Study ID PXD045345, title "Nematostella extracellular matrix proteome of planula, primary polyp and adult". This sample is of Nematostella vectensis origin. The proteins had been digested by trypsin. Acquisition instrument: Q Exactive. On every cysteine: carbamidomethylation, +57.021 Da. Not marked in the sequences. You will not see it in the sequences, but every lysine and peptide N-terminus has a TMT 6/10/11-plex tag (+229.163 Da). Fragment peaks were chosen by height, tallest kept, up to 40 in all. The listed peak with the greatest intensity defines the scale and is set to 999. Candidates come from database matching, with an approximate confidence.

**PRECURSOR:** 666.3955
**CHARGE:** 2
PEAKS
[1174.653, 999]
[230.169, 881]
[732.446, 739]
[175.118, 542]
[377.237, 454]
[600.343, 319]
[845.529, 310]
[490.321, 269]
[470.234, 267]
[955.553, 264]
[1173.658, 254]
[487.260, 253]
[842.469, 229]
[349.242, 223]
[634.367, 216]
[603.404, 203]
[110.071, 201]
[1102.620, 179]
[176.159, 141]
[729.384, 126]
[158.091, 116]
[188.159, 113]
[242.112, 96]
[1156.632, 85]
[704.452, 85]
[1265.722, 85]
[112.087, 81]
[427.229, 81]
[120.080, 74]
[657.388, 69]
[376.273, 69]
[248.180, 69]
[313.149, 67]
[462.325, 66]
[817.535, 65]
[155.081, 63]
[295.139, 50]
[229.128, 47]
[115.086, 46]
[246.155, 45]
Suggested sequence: FLLEIPGSAR, 99%
Modifications: only the fixed ones
Calculated mass: 1330.7812 Da
Precursor mass error: -3.5 ppm
Intensity explained: 70%
Cleavages seen: 7 of 9
Taxon: Nematostella vectensis
Measured neutral mass: 1330.776 Da
Order not shown by the fragments: P6-S8
What each peak is:
112.087: immonium R-NH3
120.080: immonium F
155.081: int. PG
158.091: y1-NH3
175.118: y1
229.128: y2-NH3
230.169: cleaved tag
242.112: int. PGS
246.155: y2
313.149: int. PGSA
349.242: a1
377.237: b1
462.325: a2
470.234: y5-NH3
487.260: y5
490.321: b2
600.343: y6
603.404: b3
657.388: precursor-H2O++
704.452: a4
729.384: y7
732.446: b4
817.535: a5
842.469: y8
845.529: b5
955.553: y9